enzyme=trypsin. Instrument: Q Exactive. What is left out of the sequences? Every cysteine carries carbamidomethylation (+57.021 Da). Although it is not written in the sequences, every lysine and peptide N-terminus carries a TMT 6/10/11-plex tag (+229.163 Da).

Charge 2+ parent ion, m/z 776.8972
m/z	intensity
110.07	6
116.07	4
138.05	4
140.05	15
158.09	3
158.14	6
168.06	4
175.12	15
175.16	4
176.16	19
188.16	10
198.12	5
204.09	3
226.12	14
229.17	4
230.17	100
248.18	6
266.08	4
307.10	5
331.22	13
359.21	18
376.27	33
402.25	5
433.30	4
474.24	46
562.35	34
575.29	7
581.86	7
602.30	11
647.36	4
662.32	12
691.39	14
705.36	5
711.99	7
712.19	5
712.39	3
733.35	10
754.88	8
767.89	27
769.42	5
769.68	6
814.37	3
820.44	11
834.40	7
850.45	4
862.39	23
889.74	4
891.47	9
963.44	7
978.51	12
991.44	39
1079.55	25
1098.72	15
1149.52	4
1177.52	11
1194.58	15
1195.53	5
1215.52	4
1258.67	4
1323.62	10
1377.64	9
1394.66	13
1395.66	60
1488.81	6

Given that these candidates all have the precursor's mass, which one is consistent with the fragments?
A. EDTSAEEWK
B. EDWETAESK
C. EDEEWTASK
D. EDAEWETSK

Choice A, EDTSAEEWK. Looking at matched b and y ions, we get 16 for A, 6 for B, 6 for C and 6 for D.

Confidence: 0.99
Ion assignments:
- 230.17: intact tag
- 474.24: b2
- 991.44: b7
- 562.35: y2
- 376.27: y1
- 767.89: precursor-H2O^2+
- 1079.55: y7
- 862.39: b6
- 359.21: b1
- 1194.58: y8
- 691.39: y3
- 331.22: a1
- 978.51: y6
- 662.32: b4
- 1177.52: b8
- 820.44: y4
- 733.35: b5
- 891.47: y5
- 575.29: b3
- 963.44: a7
- 834.40: a6
- 705.36: a5
- 1149.52: a8